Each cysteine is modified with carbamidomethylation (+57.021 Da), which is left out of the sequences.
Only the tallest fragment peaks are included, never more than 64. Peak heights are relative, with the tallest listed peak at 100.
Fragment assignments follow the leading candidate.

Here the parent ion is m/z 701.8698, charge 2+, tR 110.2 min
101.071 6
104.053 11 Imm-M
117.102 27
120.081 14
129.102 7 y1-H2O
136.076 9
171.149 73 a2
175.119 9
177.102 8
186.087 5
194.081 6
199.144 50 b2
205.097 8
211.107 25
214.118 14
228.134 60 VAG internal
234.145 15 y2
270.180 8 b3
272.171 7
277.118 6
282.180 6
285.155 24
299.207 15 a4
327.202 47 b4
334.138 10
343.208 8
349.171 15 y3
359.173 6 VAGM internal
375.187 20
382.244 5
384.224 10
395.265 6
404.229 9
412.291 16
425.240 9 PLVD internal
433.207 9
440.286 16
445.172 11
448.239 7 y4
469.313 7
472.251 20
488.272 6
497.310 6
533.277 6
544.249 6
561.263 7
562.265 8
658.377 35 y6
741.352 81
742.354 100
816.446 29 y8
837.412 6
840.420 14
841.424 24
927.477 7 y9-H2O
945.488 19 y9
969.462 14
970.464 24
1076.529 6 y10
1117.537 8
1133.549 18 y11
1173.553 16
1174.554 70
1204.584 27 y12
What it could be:
1. VVAGMEGTPLVDSK (confidence 0.90)
PTMs: none
Theoretical neutral mass: 1401.7174 Da
Error: +5.5 ppm
Bonds covered: 9 of 13
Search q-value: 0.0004
Order not shown by the fragments: G7-T8, P9-L10, S13-K14

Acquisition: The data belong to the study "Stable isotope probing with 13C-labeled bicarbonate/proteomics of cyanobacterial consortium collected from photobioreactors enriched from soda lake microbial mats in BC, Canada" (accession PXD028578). Source organism: Phormidium sp. OSCR. Recorded for this sample: material: cell pellet; treatment: 13C-bicarbonate (2% 13C); setting: stirred photobioreactor, 16:8 h light:dark. The sample was digested using trypsin. Instrument = Q Exactive; fragmentation = HCD.